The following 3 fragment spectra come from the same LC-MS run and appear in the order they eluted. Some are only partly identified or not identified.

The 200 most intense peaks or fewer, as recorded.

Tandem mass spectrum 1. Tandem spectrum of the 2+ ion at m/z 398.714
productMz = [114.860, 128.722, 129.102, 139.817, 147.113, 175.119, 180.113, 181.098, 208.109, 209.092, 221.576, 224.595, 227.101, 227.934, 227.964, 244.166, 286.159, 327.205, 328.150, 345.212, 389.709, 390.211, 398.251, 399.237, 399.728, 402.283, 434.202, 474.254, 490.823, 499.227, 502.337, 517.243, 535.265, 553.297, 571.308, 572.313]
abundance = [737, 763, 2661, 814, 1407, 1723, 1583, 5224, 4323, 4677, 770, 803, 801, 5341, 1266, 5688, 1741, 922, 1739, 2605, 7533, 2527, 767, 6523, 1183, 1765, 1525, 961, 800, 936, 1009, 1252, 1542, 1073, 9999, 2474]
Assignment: QPPETPK
Confidence in the match: probable, 90%
Modified residues: none; Order not fixed by the main ion series: Q1-P2
Peak assignments: 129.10 y1-H2O | 147.11 y1 | 208.11 b2-H2O | 209.09 b2-NH3 | 227.10 internal PE | 244.17 y2 | 286.16 y5²⁺ | 327.21 y3-H2O | 328.15 internal PET | 345.21 y3 | 389.71 p-H2O²⁺ | 390.21 p-H2O²⁺ M+1 | 434.20 b4-H2O | 474.25 y4 | 553.30 y5-H2O | 571.31 y5 | 572.31 y5 M+1

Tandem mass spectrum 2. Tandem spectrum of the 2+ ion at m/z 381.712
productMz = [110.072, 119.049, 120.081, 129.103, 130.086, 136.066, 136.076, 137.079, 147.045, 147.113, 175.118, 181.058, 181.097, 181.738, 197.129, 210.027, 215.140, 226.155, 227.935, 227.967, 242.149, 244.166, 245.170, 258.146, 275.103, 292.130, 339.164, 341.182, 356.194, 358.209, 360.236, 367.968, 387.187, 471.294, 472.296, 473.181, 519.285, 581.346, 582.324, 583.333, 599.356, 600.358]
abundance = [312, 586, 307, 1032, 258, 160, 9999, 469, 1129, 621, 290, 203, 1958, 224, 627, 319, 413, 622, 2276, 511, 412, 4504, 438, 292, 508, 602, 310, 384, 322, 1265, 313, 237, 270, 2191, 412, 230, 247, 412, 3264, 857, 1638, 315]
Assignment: YQAGVPK
Confidence in the match: favoured, 70%
Peak assignments: 129.10 y1-H2O | 130.09 y1-NH3 | 136.08 immonium Y | 137.08 immonium Y M+1 | 147.11 y1 | 197.13 internal VP | 226.16 y2-H2O | 244.17 y2 | 245.17 y2 M+1 | 275.10 b2-NH3 | 292.13 b2 | 356.19 internal QAGV | 471.29 y5 | 472.30 y5 M+1 | 582.32 y6-NH3 | 583.33 y6-NH3 M+1 | 599.36 y6 | 600.36 y6 M+1

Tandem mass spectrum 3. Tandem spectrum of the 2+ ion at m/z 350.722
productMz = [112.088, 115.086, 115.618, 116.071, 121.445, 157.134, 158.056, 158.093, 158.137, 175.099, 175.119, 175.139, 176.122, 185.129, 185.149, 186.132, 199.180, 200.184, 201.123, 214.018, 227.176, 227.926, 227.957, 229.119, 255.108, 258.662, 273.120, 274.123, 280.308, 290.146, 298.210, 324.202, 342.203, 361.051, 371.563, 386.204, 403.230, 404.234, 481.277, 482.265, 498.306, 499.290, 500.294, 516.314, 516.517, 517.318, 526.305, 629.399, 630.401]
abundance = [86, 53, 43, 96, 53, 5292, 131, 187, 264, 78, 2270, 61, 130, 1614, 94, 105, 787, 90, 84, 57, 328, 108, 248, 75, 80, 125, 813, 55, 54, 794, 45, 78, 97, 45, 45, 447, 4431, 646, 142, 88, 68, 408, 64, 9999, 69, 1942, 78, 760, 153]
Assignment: AILQGAK
Confidence in the match: favoured, 65%
Peak assignments: 157.13 a2 | 158.14 a2 M+1 | 185.13 b2 | 186.13 b2 M+1 | 199.18 internal IL-CO | 200.18 internal IL-CO M+1 | 201.12 y2-NH3 | 227.18 internal IL | 258.66 y5²⁺ | 298.21 b3 | 386.20 y4-NH3 | 403.23 y4 | 404.23 y4 M+1 | 499.29 y5-NH3 | 500.29 y5-NH3 M+1 | 516.31 y5 | 517.32 y5 M+1 | 629.40 y6 | 630.40 y6 M+1

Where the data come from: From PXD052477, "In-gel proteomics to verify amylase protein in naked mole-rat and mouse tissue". The study's record names Mus musculus and Heterocephalus glaber. Sample details: extract: in-gel tryptic digest. The protein sample was treated with trypsin for digestion. How were the spectra acquired? On Orbitrap Exploris 480, using HCD.